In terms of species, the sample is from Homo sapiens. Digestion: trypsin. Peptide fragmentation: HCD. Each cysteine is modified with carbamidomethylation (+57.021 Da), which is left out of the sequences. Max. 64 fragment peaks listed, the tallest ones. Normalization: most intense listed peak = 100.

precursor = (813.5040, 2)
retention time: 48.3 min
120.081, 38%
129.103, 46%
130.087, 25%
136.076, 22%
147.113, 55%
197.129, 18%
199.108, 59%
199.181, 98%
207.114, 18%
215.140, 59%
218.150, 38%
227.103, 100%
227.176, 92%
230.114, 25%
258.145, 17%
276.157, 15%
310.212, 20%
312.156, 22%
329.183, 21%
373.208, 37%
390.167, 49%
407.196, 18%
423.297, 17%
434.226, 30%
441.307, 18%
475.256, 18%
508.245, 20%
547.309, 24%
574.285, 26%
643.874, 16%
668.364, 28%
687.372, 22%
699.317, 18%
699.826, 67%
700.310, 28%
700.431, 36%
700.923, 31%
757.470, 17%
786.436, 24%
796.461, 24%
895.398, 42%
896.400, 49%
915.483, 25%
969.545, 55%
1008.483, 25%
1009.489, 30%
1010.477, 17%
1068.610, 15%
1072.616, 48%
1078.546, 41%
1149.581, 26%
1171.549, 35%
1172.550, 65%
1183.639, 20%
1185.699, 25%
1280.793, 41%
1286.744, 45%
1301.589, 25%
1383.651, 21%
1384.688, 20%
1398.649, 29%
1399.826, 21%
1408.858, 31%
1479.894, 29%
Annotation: y1-H2O at 129.103; y1-NH3 at 130.087; y1 at 147.113; a2 at 199.181; y2 at 218.150; b2 at 227.176; y3-NH3 at 329.183; b4-H2O at 423.297; b4 at 441.307; y4 at 475.256; y12²⁺ at 643.874; y10 at 1072.616; y11 at 1185.699; b12 at 1280.793; y12 at 1286.744; y13 at 1399.826; b13 at 1408.858; b14 at 1479.894
Putative peptide: ILLTLGIRLSAEQAK
Confidence: almost certain, 99%
Modified residues: none | Molecular formula: C73H132N20O21 | Matched intensity: 32% | Bonds covered: 8 of 14 | Organism: Homo sapiens | Precursor neutral mass: 1624.993 Da | Order not fixed by the main ion series: G6-A11